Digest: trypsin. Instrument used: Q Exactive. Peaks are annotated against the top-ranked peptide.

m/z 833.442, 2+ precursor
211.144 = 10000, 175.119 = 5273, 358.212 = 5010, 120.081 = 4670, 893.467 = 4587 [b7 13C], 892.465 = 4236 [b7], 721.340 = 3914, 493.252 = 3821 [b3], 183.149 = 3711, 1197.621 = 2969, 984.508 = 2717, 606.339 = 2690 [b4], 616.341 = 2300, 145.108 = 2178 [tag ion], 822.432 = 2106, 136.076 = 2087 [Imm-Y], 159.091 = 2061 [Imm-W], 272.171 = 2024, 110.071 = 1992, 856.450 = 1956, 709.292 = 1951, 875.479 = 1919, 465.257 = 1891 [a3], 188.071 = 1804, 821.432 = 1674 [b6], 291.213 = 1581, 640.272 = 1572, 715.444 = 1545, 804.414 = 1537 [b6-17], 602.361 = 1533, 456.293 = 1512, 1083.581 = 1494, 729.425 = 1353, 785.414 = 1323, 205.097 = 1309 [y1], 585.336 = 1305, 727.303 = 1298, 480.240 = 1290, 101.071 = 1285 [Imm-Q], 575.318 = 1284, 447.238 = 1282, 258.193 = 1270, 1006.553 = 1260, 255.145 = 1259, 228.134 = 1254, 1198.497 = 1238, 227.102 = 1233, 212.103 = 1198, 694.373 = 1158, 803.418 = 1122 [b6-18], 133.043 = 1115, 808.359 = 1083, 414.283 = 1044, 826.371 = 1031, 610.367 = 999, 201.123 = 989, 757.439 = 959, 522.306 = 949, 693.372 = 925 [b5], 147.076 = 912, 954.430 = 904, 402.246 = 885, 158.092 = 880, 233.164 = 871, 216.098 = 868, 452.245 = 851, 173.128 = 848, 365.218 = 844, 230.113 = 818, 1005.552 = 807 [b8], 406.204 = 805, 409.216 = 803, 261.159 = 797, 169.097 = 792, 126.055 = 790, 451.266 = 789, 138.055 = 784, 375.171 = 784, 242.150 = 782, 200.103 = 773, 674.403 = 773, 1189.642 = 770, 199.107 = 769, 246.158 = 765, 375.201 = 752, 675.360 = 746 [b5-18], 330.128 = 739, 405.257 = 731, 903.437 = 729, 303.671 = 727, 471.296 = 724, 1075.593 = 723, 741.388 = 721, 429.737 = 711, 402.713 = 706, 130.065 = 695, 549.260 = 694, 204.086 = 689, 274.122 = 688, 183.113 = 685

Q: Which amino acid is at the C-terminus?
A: That is tryptophan (W).

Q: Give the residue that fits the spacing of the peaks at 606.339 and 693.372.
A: The gap amounts to 87.033; the matching residue is serine (S) at residue mass 87.032.

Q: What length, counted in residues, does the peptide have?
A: It has 14 residues.

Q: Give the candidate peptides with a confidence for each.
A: [iTRAQ4plex]-ANYLSQALQAGTVW
Est. probability: 99%

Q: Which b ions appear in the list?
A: b3, b4, b5, b6, b7 and b8.